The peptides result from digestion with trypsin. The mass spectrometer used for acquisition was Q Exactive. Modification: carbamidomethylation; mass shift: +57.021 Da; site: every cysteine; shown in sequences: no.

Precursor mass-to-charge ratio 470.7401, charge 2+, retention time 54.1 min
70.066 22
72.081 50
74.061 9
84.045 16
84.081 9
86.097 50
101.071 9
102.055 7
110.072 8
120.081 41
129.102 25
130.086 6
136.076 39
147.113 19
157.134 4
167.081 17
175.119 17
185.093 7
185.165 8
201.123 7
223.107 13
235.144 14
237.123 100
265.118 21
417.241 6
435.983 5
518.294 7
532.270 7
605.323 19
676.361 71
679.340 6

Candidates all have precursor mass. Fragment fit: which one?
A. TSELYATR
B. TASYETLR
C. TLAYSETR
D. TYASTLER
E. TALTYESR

The answer is D, TYASTLER. Totals of matched b and y ions: 1 for A, 2 for B, 1 for C, 6 for D and 2 for E.

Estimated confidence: 99%
Annotated peaks: 175.119 y1 +R, 417.241 y3 +LE, 518.294 y4 +T, 605.323 y5 +S, 676.361 y6 +A, 265.118 b2 +TY, 74.061 a1, 237.123 a2, 84.045 immonium E-H2O, 86.097 immonium L/I, 102.055 immonium E, 136.076 immonium Y